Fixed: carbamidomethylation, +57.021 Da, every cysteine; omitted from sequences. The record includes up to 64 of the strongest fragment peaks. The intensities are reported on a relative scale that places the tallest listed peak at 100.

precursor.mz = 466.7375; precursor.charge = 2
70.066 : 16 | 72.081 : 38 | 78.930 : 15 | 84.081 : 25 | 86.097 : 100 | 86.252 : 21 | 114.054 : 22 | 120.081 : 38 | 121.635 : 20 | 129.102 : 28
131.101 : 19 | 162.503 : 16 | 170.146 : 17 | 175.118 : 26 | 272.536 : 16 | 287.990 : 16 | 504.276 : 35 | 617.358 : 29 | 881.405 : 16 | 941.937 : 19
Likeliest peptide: (ac)-ASDLDTIR
Match probability: 98%
Modified residues: acetylation on the N-terminus
Formula: C38H65N11O16
Theoretical neutral mass: 931.4611 Da
Share of listed intensity explained: 40%
Protein match: Ca3427-like PBP 2 domain-containing protein (ASPBRDRAFT_57050, A0A1L9UCF9)
Residues: 2-9
Residues the ladder does not order: S2-D3, D5-I7
Ion assignments:
immonium L/I	86.097
b1	114.054
y1	175.118
y4	504.276
y5	617.358

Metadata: The analysed material came from Aspergillus brasiliensis CBS 101740. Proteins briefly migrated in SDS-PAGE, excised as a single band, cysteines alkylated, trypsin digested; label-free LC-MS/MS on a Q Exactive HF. Sample conditions: strain: CBS 101740; material: conidia; treatment: pulsed light; dose: 1.24 J/cm2. Enzyme: trypsin. The mass spectrometer used for acquisition was Q Exactive HF.